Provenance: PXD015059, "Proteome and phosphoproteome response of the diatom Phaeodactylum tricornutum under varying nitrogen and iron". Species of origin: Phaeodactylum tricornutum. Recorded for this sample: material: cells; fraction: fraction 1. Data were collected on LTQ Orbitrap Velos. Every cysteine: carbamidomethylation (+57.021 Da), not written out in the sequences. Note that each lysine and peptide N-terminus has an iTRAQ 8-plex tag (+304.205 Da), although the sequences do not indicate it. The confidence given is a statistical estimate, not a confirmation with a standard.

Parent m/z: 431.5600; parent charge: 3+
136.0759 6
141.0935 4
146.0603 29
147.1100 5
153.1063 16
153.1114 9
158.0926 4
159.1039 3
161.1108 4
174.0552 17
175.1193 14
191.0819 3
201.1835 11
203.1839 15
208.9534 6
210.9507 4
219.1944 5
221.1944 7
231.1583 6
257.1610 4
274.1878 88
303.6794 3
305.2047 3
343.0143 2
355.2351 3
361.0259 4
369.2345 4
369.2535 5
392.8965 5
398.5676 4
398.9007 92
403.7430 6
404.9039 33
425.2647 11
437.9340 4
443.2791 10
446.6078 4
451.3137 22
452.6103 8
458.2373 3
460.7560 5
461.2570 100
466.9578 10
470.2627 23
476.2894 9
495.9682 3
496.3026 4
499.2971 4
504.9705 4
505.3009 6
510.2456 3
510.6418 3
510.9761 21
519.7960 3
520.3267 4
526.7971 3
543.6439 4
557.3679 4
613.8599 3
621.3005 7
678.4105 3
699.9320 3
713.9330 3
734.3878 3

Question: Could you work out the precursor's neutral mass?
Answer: Computed: 1291.658 Da. Method: (m/z − 1.00728) × 3.

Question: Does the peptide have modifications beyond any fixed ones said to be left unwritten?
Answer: Yes. What should be reported: phosphorylation on S4.

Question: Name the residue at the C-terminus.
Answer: R = arginine.

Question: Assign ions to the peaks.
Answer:
175.1193	y1 +R
274.1878	y2 +V
231.1583	b1^2 +R
369.2345	b3^2 +LY
510.2456	b5^2 +S(ph)D
158.0926	y1-17
257.1610	y2-17
458.2373	y4-98
621.3005	y5-98
734.3878	y6-98
557.3679	b2-17
403.7430	b4-98^2
461.2570	b5-98^2
398.9007	precursor-98^3
136.0759	Imm-Y

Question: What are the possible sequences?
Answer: RLYS(ph)DVR
Match confidence: 99%
Could also be: none in contention

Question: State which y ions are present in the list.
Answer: y1 and y2.